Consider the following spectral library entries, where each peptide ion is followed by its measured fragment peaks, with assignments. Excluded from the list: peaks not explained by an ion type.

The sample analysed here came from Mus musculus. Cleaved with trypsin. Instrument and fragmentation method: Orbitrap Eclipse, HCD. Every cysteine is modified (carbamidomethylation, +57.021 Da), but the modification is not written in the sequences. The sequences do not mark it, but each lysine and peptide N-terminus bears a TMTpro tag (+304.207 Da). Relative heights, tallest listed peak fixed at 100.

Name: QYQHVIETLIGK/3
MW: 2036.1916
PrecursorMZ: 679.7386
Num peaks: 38
110.0713 47 H immonium
136.0757 8 Y immonium
185.1647 2 internal-VI-CO
209.1396 3 internal-HV-CO
213.1596 2 internal-VI
237.1345 3 internal-HV
243.1340 2 internal-IE
292.1293 3 internal-YQ
305.2146 7 cleaved tag
326.1712 4 internal-IET-H2O
344.1813 4 internal-IET
405.2787 3 a1
422.2249 2 b4-H2O²⁺
422.7180 3 b4-NH3²⁺
431.2307 100 b4²⁺
433.2731 23 b1
451.3201 17 y1
480.7649 50 b5²⁺
508.3416 69 y2
537.3072 15 b6²⁺
568.3420 4 a2
596.3367 19 b2
601.8287 14 b7²⁺
602.3303 16 b7²⁺ isotope
621.4260 41 y3
643.3475 23 b8-H2O²⁺
643.8487 29 b8-H2O²⁺ isotope
652.3524 5 b8²⁺
696.4011 10 a3
724.3957 99 b3
734.5103 11 y4
833.4590 3 a4
835.5578 12 y5
861.4550 16 b4
946.5905 3 y6-H2O
960.5235 5 b5
964.6000 12 y6
1077.6844 10 y7
Estimated confidence: 0.99

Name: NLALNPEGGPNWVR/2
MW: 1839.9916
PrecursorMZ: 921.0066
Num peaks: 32
175.1191 25 y1
212.1030 7 internal-NP
305.2147 11 cleaved tag
419.2577 60 b1
460.2665 7 y3
504.3468 21 a2
532.3419 42 b2
552.2427 8 internal-PEGGPN
557.2842 10 y4-NH3
575.3840 11 a3
603.3792 72 b3
654.3367 8 y5-NH3
671.3634 10 y5
688.4680 6 a4
716.4636 39 b4
728.3856 10 y6
768.3790 9 y7-NH3
785.4062 92 y7
802.5109 10 a5
830.5068 57 b5
912.4915 30 precursor-NH3²⁺
914.4496 6 y8
993.4903 7 y9-H2O
994.4749 19 y9-NH3
1011.5018 100 y9
1056.6017 14 b7
1108.5178 25 y10-NH3
1125.5449 59 y10
1170.6460 8 b9
1238.6301 55 y11
1309.6664 54 y12
1422.7518 38 y13
Estimated confidence: 0.99

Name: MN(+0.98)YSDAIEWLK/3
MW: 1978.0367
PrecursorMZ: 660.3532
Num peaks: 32
136.0760 13 Y immonium
159.0918 65 W immonium
203.0663 6 internal-SD
233.0923 2 internal-YS-H2O
243.1343 4 internal-IE
251.1031 5 internal-YS
288.1351 5 internal-EW-CO
298.1188 4 internal-EW-H2O
305.2148 12 cleaved tag
316.1294 3 internal-EW
367.2321 3 y3-NH3²⁺
408.2604 4 a1
436.2554 32 b1
451.3203 100 y1
481.1572 2 internal-N(+0.98)YSD
551.2820 65 b2
564.4045 60 y2
686.3522 3 a3
714.3457 28 b3
750.4838 23 y3
783.3680 4 b4-H2O
801.3787 8 b4
861.5161 4 y4-H2O
879.5256 12 y4
898.3942 5 b5-H2O
916.4043 83 b5
959.4456 8 a6
987.4409 70 b6
1072.5298 5 a7
1100.5245 16 b7
1201.5656 3 a8
1229.5663 26 b8
Estimated confidence: 0.99

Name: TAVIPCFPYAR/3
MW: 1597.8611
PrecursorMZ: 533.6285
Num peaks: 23
120.0809 27 F immonium
136.0758 4 Y immonium
175.1193 8 y1
230.0960 10 internal-PC-CO
258.0908 16 internal-PC
305.2147 12 cleaved tag
332.1607 4 internal-PYA
405.1593 5 internal-PCF
406.2624 10 b1
449.3047 5 a2
455.7160 13 y7²⁺
459.2892 5 b2-H2O
477.2995 58 b2
489.2462 10 y4-NH3
506.2725 34 y4
548.3731 19 a3
576.3679 100 b3
653.3409 30 y5
661.4567 5 a4
689.4521 26 b4
813.3716 36 y6
893.3970 3 y7-NH3
910.4243 92 y7
Estimated confidence: 0.99